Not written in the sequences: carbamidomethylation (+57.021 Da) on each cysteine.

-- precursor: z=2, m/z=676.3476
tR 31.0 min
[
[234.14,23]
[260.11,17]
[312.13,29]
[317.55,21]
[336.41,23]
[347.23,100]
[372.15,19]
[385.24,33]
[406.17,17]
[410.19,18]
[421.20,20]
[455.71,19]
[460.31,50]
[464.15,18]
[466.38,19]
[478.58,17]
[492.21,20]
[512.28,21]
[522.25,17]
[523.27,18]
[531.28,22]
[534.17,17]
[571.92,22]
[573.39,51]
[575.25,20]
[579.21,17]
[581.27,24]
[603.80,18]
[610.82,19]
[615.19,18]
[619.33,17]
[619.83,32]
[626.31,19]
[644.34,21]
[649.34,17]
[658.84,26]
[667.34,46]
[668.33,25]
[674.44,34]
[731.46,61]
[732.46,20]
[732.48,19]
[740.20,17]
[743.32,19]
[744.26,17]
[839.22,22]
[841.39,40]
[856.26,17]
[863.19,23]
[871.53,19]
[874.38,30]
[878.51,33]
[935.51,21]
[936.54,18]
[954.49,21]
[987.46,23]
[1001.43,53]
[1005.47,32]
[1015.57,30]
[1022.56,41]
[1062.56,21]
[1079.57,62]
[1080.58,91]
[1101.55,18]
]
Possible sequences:
1. GGGTGSGM(+15.99)GTLLISK, probability 50%
2. GGGTGSGM(+15.99)GTLLLSK, probability 50%
Observed mass: 1350.681 Da
Peak identities for the leading candidate: 234.14 y2 | 312.13 b5-H2O | 347.23 y3 | 460.31 y4 | 531.28 y11-H2O++ | 573.39 y5 | 610.82 y13-NH3++ | 619.33 y13++ | 644.34 prec-CH4SO++ | 667.34 prec-H2O++ | 674.44 y6 | 731.46 y7 | 871.53 y9-CH4SO | 874.38 b11-H2O | 878.51 y8 | 935.51 y9 | 987.46 b12-H2O | 1005.47 b12 | 1015.57 y11-CH4SO | 1022.56 y10 | 1062.56 y11-NH3 | 1079.57 y11

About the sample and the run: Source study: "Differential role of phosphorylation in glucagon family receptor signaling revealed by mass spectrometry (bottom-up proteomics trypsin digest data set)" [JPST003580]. The sample material stems from Homo sapiens. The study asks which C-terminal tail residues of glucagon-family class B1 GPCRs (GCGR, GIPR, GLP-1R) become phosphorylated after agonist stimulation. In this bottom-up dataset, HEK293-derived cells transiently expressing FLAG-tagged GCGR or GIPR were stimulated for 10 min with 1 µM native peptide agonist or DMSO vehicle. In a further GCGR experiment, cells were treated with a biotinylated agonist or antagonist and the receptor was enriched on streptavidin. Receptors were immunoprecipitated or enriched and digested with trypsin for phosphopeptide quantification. Sample details: strain: FreeStyle 293-F; material: cells; treatment: vehicle (DMSO); time: 10 min. Enzyme: trypsin.